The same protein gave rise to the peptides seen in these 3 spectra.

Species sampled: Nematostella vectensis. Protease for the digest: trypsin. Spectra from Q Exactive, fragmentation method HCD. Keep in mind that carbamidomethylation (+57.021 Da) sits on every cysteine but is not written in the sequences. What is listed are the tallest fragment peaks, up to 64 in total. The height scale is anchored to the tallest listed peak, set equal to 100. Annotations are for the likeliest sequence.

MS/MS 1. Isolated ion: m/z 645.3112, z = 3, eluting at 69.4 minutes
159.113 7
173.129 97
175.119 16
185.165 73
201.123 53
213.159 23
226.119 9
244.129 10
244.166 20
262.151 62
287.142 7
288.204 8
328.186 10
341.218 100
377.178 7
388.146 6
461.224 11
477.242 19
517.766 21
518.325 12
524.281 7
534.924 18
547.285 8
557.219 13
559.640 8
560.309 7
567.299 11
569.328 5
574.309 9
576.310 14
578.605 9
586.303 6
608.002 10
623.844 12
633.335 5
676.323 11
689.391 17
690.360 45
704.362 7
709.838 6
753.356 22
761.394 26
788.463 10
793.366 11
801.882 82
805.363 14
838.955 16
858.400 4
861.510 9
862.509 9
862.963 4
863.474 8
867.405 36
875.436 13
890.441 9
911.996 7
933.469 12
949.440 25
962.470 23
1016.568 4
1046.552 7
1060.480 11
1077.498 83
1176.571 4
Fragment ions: {"a2": 173.129, "y14^2": 801.882, "y2": 262.151, "b2": 201.123, "y15^2": 867.405, "y13^2": 753.356, "y14^3": 534.924, "y1": 175.119, "y7": 805.363, "internal-PSQED": 557.219, "y8": 933.469, "y6": 676.323, "y14-NH3^2": 793.366, "y15^3": 578.605, "y5": 547.285, "y9": 1046.552, "y3": 377.178, "y12^2": 709.838, "y15-H2O^2": 858.400}
Best match: SIMPSQEDIKEEAVDSR - secure
Probably co-isolated: GVDKWTFDPPK [z=2] - y2 244.166, y3 341.218, b5 586.303, y6 704.362, y7 890.441, b8 949.440

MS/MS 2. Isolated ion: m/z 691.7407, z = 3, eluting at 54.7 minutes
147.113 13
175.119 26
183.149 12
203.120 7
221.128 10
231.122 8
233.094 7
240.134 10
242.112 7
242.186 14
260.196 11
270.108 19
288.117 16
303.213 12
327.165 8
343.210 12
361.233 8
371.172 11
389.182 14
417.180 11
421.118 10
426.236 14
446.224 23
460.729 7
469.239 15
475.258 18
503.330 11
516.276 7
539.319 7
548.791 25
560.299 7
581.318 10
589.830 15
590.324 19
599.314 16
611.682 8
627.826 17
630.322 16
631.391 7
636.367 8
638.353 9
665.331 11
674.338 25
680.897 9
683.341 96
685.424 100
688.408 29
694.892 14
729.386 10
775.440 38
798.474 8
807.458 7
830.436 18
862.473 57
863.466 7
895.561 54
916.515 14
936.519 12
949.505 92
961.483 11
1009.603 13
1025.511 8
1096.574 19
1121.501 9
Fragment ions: {"y7": 685.424, "y9": 895.561, "b5-NH3": 590.324, "internal-EKNP": 469.239, "b10^2": 589.830, "b2": 242.186, "y17^2": 916.515, "internal-PSAAV": 426.236, "b12^2": 694.892, "y10": 1009.603, "y1": 147.113, "y7^2": 343.210, "b8": 936.519, "y2": 260.196, "b10-NH3^2": 581.318, "b11^2": 638.353, "internal-PSAA": 327.165, "b3-H2O": 361.233, "internal-PSAAVL": 539.319}
Best match: LKHVETVEKNPLPSAAVLK - secure

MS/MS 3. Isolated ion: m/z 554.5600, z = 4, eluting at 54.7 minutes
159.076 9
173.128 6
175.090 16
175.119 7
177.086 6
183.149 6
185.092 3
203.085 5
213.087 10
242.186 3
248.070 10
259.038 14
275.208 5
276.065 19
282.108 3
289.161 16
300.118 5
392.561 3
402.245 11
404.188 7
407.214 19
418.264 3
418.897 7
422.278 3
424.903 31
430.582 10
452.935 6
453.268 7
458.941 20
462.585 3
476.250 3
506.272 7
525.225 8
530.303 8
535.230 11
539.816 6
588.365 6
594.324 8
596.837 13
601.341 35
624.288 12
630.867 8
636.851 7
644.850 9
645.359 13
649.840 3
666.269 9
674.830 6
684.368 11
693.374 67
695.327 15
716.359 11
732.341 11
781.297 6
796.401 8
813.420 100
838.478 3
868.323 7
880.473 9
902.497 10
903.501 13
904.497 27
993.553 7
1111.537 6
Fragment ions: {"y7": 813.420, "y5": 601.341, "y7^2": 407.214, "b11^2": 645.359, "b10^2": 596.837, "y3": 402.245, "b11^3": 430.582, "y7-NH3": 796.401, "y4": 530.303, "y1": 175.119, "b11-NH3^2": 636.851, "b9^2": 539.816, "b2": 242.186}
Best match: LKHVETLEKNPLPDAQNIR - secure

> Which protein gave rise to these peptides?
Thypedin (NEMVEDRAFT_v1g238389, A7RHW3).

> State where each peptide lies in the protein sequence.
LKHVETLEKNPLPDAQNIR (97-115), SIMPSQEDIKEEAVDSR (222-238), LKHVETVEKNPLPSAAVLK (249-267).

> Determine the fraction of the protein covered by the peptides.
In residues: 55 of 348, or 16%.